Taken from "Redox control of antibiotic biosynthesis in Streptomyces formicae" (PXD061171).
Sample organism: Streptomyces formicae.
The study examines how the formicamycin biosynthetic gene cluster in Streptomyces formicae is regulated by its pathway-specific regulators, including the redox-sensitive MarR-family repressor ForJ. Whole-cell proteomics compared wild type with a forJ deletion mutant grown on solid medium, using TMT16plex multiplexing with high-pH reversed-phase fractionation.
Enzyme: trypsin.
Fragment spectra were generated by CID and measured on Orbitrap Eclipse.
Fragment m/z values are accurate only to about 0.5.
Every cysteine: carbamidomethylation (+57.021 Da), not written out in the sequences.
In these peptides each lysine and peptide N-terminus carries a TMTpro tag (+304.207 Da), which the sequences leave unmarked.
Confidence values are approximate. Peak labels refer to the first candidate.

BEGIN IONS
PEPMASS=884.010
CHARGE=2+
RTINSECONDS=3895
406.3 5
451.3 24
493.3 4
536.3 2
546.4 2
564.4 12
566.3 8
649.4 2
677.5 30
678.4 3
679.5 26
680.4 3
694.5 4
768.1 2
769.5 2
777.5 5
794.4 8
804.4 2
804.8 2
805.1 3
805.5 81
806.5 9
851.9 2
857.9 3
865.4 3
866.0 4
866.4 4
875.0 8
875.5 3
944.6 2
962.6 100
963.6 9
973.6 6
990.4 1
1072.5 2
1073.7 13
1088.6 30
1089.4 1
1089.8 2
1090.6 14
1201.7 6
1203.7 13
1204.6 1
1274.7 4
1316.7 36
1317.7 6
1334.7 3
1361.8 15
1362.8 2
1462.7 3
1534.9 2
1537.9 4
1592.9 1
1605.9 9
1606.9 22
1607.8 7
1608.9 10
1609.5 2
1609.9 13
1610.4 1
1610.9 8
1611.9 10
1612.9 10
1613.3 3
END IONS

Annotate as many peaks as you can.
962.6: y_6 | 805.5: b_5 | 1316.7: b_10 | 677.5: b_4 | 1088.6: b_8 | 679.5: y_3 | 451.3: y_1 | 1361.8: y_10 | 1090.6: y_7 | 1203.7: y_8 | 1073.7: y_7-17 | 564.4: b_3 | 806.5: b_5 13C | 963.6: y_6 13C | 566.3: y_2 | 794.4: y_4 | 875.0: p-18^2+ | 1317.7: b_10 13C | 973.6: b_7 | 1201.7: b_9 | 406.3: b_1 | 1274.7: y_9 | 493.3: b_2 | 680.4: y_3 13C | 678.4: b_4 13C | 865.4: y_5 | 1072.5: y_7-18 | 546.4: b_3-18 | 1362.8: y_10 13C | 536.3: a_3 | 1089.4: b_8 13C | 1204.6: y_8 13C

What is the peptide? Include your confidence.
{"TSALQPADLDK": "secure"}